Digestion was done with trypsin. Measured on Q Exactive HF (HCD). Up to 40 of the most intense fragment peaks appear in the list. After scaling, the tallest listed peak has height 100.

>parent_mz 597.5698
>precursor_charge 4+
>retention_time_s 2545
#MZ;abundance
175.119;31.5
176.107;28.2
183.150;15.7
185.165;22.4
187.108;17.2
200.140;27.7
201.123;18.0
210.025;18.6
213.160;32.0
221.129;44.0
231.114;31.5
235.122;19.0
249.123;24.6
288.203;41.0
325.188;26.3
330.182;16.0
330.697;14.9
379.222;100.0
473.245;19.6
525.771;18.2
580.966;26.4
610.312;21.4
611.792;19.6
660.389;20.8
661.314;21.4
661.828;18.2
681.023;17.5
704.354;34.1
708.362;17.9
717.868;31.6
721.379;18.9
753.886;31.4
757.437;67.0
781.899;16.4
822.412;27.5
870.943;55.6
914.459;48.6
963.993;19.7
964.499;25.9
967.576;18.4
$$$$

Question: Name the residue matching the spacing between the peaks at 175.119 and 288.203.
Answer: Measured gap 113.084 versus residue mass 113.084: a match to leucine or isoleucine (L/I).

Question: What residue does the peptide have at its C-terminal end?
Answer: R, arginine.

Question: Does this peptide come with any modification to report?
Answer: No, none.

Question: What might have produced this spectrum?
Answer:
  FTVLVSPHVNKDARDQYEIR [very high]

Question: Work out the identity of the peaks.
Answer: 175.12 is y1 | 288.20 is y2 | 708.36 is y5 | 525.77 is y8^2 | 704.35 is y11^2 | 753.89 is y12^2 | 822.41 is y13^2 | 870.94 is y14^2 | 580.97 is y14^3 | 914.46 is y15^2 | 963.99 is y16^2 | 249.12 is b2 | 231.11 is b2-H2O | 330.18 is b3-H2O | 221.13 is a2 | 185.17 is int. VL-CO | 187.11 is int. VS | 201.12 is int. TV | 213.16 is int. VL | 964.50 is y16^2 M+1